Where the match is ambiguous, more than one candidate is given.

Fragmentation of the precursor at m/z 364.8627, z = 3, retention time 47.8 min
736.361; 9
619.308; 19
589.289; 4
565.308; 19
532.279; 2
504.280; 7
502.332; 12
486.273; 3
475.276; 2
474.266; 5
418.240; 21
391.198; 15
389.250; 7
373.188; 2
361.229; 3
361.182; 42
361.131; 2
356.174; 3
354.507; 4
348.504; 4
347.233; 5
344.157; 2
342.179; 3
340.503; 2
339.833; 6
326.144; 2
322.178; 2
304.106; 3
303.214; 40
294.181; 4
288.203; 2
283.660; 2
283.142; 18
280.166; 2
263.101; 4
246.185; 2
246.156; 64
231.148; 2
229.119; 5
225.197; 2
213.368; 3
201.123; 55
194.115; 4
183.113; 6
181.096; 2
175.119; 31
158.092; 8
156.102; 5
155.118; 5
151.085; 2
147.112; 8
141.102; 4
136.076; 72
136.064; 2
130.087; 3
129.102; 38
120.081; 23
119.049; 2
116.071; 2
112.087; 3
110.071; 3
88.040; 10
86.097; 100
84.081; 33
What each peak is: 175.119 y1 +R | 246.156 y2 +A | 361.182 y3 +D | 181.096 y3²⁺ | 474.266 y4 +I | 589.289 y5 +D | 736.361 y6 +F | 229.119 b2 +DI | 504.280 b4 +KF | 619.308 b5 +D | 158.092 y1-NH3 | 344.157 y3-NH3 | 486.273 b4-H2O | 88.040 a1 | 201.123 a2 | 263.101 internal FD | 391.198 internal KFD | 84.081 imm(K-NH3) | 86.097 imm(L/I) | 112.087 imm(R-NH3) | 120.081 imm(F)
Candidates, best first:
  DIKFDIDAR, confident, 99%
Mass error: +4.7 ppm
Bond coverage: 7 of 8
Precursor neutral mass: 1091.566 Da

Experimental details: Species sampled: Maribacter sp. MAR_2009_72. The study asks how particle-associated Maribacter strains degrade laminarin without a canonical polysaccharide utilization locus. Maribacter sp. MAR_2009_72 was grown on limiting casamino acids alone or with added laminarin, glucose or galactose, in triplicate cultures, and whole-cell proteomes were compared. Conditions of this sample: strain: MAR_2009_72 (DSM 29384); material: cells; medium: HaHa_100V with 0.3 g/L casamino acids; treatment: galactose; dose: 2 g/L; time: harvest at OD600 0.25. The digesting enzyme was trypsin. Measured on Q Exactive HF (HCD).